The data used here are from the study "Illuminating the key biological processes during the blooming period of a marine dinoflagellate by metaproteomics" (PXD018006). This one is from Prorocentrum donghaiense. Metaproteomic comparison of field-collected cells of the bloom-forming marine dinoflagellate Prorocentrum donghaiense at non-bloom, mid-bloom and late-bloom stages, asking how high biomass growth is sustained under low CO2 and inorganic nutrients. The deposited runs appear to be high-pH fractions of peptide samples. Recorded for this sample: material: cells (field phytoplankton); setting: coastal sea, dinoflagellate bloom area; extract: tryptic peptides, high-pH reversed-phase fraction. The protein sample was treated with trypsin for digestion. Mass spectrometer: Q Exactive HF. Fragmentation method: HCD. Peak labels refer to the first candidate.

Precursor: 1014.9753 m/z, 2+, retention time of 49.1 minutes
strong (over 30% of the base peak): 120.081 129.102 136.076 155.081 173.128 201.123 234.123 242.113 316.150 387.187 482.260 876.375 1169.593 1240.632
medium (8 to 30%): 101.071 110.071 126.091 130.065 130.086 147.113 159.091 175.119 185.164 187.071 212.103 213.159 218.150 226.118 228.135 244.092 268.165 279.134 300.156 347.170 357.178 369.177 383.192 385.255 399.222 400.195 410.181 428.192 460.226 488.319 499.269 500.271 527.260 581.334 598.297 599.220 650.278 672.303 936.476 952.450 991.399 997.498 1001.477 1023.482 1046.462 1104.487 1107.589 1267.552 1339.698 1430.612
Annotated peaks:
147.113	y1 +K
650.278	y5
876.375	y7 +PE
991.399	y8 +D
1104.487	y9 +I
1267.552	y10 +Y
1430.612	y11 +Y
201.123	b2 +TV
316.150	b3 +D
387.187	b4 +A
500.271	b5 +L
129.102	y1-H2O
130.086	y1-NH3
369.177	b4-H2O
482.260	b5-H2O
581.334	b6-H2O
173.128	a2
300.156	internal-DAL
399.222	internal-VDAL
136.076	Y immonium
Top candidate: TVDALVYYIDPENEEMK, high, 99%
Modified residues: none
Error: -1.8 ppm
Share of listed intensity explained: 43%
Bonds covered: 11 of 16